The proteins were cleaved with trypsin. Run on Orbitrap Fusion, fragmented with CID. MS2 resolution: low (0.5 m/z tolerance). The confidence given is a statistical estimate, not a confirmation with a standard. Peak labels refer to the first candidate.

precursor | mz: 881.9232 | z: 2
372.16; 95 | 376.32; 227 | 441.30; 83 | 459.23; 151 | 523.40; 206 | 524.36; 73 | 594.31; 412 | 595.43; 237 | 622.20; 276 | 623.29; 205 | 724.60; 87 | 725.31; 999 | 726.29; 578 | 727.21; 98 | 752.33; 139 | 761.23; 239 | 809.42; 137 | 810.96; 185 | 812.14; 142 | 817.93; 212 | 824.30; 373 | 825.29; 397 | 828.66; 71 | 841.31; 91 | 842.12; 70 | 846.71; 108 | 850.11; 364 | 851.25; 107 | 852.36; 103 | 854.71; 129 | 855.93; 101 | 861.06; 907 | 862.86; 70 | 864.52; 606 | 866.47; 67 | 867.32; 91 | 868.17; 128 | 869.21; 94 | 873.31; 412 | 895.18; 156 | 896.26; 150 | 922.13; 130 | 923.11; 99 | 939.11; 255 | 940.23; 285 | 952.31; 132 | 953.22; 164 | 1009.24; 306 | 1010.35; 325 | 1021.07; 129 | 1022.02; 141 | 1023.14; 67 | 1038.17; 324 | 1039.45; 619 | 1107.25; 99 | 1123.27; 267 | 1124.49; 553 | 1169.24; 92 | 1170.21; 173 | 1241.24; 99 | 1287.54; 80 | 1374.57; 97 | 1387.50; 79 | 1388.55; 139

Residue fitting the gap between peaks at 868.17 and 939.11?
Gap of 70.94 observed, consistent with residue mass 71.04 for alanine (A).

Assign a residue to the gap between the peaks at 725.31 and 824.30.
Between the peaks lies a gap of 98.99, matching valine (V), for which the residue mass is 99.07.

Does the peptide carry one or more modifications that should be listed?
Yes, the following: acetylation on the N-terminus, oxidation on M3, oxidation on M13 and a TMT 6/10/11-plex tag on K14.

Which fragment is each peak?
376.32 y1, 594.31 y3, 725.31 y4, 824.30 y5, 895.18 y6, 952.31 y7, 1009.24 y8, 1123.27 y9, 810.96 b7, 868.17 b8, 939.11 b9, 1038.17 b10, 1169.24 b11, 1387.50 b13, 622.20 b5-18, 850.11 b8-18, 922.13 b9-17, 726.29 y4 isotope, 851.25 b8-18 isotope

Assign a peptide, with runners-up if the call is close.
* [Acetyl]-SIM[Oxidation]SYNGGAVMAM[Oxidation]K[TMT6plex] (0.99)

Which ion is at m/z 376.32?
You are looking at y1 at m/z 376.32, which corresponds to the last residue (K), charge 1+.

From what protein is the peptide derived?
Proteasome subunit beta type-3 (PSMB3, P49720), residues 2 to 15.

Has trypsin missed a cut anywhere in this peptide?
No.